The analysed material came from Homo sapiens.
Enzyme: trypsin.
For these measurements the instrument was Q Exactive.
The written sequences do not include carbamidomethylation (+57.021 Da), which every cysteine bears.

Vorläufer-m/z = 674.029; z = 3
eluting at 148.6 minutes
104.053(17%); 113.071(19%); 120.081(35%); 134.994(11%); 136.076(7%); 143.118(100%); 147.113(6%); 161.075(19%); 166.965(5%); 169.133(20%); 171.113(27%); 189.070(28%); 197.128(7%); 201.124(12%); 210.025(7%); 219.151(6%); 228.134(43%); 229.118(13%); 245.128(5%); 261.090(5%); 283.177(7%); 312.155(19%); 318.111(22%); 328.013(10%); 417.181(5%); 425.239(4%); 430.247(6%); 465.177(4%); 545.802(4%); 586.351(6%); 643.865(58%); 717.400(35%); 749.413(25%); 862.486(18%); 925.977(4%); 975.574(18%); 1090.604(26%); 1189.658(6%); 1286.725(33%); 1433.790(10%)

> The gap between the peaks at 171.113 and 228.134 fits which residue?
The distance between the peaks is 57.021, which fits the residue mass of glycine (G), 57.021.

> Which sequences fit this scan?
GLGMEVFPVDLIYRPWK (confident)

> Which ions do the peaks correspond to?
{"147.113": "y(1)+", "430.247": "y(3)+", "586.351": "y(4)+", "749.413": "y(5)+", "862.486": "y(6)+", "975.574": "y(7)+", "1090.604": "y(8)+", "545.802": "y(8)++", "1189.658": "y(9)+", "1286.725": "y(10)+", "643.865": "y(10)++", "1433.790": "y(11)+", "717.400": "y(11)++", "171.113": "b(2)+", "228.134": "b(3)+", "143.118": "a(2)+", "161.075": "int. GM-CO", "169.133": "int. PV-CO", "189.070": "int. GM", "197.128": "int. PV", "201.124": "int. EV-CO", "229.118": "int. EV", "245.128": "int. FP", "261.090": "int. ME", "312.155": "int. PVD", "318.111": "int. GME", "417.181": "int. GMEV", "425.239": "int. PVDL", "104.053": "immonium M", "120.081": "immonium F", "136.076": "immonium Y"}